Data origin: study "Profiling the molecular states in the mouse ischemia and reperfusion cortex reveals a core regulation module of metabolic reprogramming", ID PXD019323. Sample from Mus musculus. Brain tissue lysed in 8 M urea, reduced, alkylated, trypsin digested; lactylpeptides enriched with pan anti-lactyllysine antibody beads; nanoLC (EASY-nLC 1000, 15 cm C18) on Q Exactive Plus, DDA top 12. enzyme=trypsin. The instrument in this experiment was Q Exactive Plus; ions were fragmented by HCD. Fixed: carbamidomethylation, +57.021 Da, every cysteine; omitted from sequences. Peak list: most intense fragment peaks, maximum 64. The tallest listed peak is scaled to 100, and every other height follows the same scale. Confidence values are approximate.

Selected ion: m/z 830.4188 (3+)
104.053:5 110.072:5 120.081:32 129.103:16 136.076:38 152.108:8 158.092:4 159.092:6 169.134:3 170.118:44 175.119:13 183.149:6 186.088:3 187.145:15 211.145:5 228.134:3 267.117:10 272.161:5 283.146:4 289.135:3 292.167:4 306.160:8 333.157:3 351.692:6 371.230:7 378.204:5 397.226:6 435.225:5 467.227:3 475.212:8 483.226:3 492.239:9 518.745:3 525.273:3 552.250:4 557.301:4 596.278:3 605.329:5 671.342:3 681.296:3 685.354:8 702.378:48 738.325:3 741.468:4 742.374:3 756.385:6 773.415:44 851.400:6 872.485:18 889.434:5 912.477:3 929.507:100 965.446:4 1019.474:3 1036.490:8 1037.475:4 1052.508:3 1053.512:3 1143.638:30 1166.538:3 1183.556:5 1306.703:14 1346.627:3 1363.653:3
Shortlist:
#1 M[Oxidation]YKEEGLNAFYK[Butyryl]GVAPLWMR	0.25
#2 MYKEEGLNAFYK[Butyryl]GVAP[Oxidation]LWMR	0.15
#3 none of these	0.60
These differ only in where the modification sits.
Precursor neutral mass: 2488.235 Da
Peak assignments under the best match: 104.053: imm M, 120.081: imm F, 136.076: imm Y, 158.092: y1-NH3, 159.092: imm W, 175.119: y1, 183.149: internal-PL-CO, 186.088: internal-NA, 211.145: internal-PL, 228.134: internal-LN, 289.135: y2-NH3, 292.167: internal-YK, 306.160: y2, 333.157: internal-NAF, 351.692: y5^2, 397.226: internal-PLW, 475.212: y3-NH3, 492.239: y3, 605.329: y4, 685.354: y5-NH3, 702.378: y5, 756.385: y6-NH3, 773.415: y6, 872.485: y7, 912.477: y8-NH3, 929.507: y8